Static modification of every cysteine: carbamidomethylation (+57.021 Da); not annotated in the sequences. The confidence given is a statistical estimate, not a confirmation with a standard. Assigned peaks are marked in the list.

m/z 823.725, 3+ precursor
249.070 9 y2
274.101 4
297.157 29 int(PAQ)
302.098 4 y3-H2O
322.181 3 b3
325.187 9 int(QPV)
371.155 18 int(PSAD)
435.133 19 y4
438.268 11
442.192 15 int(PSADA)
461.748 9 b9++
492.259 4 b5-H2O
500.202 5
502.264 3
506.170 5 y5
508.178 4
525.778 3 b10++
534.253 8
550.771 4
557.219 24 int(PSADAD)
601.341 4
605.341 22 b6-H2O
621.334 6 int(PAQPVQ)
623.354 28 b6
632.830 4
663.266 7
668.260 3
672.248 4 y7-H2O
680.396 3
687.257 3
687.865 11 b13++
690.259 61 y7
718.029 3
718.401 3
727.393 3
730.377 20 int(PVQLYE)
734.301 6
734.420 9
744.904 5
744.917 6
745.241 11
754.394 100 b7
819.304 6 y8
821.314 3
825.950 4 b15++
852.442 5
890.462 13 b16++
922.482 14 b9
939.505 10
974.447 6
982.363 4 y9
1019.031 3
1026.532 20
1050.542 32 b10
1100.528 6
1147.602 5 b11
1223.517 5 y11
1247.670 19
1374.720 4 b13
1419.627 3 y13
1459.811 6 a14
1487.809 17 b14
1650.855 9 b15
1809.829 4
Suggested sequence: HAISTIMPAQPVQLYEPSADADD, 0.99
Molecular formula: C107H165N27O38S | Theoretical neutral mass: 2468.1530 Da | Bonds covered: 14 of 22 | Protein: RNA-binding protein Hfq (hfq, B8GW92) | Residues: 60-82 | Species: Caulobacter vibrioides | Order not fixed by the main ion series: H1-I3, S4-I6, P8-A9, P17-S18, D20-A21

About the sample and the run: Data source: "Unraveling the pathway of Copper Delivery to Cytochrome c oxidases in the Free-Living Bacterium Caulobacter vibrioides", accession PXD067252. Species of origin: Caulobacter vibrioides NA1000. Sample details: strain: NA1000; material: whole cells. The proteins were cleaved with trypsin. MS/MS acquired on timsTOF Pro.